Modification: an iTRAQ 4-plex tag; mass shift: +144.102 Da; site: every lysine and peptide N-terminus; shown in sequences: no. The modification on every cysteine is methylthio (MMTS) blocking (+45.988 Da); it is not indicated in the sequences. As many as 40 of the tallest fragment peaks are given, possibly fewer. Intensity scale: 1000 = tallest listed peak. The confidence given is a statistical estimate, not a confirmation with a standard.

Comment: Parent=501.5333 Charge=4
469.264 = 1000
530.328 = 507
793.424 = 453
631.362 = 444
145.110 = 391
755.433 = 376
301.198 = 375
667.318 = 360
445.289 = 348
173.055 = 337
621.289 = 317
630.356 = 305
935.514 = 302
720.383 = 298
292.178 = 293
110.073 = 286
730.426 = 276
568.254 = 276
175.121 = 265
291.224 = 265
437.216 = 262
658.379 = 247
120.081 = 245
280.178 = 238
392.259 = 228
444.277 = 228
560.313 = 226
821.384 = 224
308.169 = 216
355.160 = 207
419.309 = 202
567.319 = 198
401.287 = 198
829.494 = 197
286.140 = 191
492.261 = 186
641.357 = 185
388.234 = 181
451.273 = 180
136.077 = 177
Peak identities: {"y1": 175.121, "y3": 401.287, "y4": 530.328, "y5": 658.379, "y6": 755.433, "b1": 308.169, "b2": 437.216, "b5^2": 469.264, "y5-17": 641.357, "y8-18": 935.514, "b7-18^2": 567.319, "b11-17^2": 793.424, "a1": 280.178, "internal-PQE": 355.160, "internal-EIKD": 630.356, "imm. Y": 136.077, "intact tag": 145.110}
Possible identities: {"YEIKDITPPQEIIR": "99%"}
PTMs: only the fixed ones; Monoisotopic mass: 2002.1343 Da; Explained intensity: 47%; Cleavages seen: 8 of 13

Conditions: Biological source: Acidithiobacillus ferrooxidans ATCC 53993. The study asks how the biomining acidophile Acidithiobacillus ferrooxidans ATCC 53993 copes with high cadmium concentrations. Cells grown without cadmium, cells adapted to 100 mM CdSO4 and cells given a 60 min shock in 75 mM CdSO4 were compared by iTRAQ 4-plex quantitative proteomics. The three labelled samples were pooled into one mix, which was injected three times as technical replicates. Recorded for this sample: strain: ATCC 53993; material: cells; itraq mix: control (114), adapted to 100 mM CdSO4 (115), 60 min shock in 75 mM CdSO4 (116). Protease: trypsin. Analysis was carried out on TripleTOF 5600.